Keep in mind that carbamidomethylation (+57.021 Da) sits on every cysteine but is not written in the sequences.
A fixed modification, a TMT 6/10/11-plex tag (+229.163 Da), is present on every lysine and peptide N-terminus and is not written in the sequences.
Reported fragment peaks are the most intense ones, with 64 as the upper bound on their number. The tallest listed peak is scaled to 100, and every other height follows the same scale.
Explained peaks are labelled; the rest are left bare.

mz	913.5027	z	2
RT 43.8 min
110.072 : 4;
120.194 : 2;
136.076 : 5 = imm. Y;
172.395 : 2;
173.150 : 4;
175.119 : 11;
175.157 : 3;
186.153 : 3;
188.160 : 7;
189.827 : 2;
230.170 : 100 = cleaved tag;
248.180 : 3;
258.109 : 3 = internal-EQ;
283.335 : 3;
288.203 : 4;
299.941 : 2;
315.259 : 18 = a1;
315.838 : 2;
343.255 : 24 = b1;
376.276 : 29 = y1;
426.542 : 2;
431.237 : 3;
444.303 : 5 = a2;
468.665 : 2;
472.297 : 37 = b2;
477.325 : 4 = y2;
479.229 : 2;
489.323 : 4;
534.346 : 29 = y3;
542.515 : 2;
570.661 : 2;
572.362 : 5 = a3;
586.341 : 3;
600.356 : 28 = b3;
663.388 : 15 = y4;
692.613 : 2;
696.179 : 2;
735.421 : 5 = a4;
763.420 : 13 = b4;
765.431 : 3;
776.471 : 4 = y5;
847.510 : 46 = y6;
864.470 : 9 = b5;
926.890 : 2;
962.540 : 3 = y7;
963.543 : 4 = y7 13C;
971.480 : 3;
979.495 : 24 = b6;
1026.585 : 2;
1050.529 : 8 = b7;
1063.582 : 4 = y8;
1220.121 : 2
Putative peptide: LEQYTN[Deamidated]AIEGTK
Probability: 99%
Mods: deamidation on N6
Calculated monoisotopic mass: 1824.9875 Da

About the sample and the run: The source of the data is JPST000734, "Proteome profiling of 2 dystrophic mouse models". organism=Mus musculus. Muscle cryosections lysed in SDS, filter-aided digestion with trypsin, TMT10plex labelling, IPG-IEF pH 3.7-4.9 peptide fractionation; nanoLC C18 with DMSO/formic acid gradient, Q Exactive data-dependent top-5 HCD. Recorded for this sample: strain: C57BL/6 background; material: tibialis anterior muscle; health: mixed: healthy and Duchenne muscular dystrophy models; multiplexed genotypes: wild type, mdx, mdx52 (3 mice each); fraction: IEF fraction 13. The protein sample was treated with trypsin for digestion. For these measurements the instrument was Q Exactive and fragmentation was done by HCD.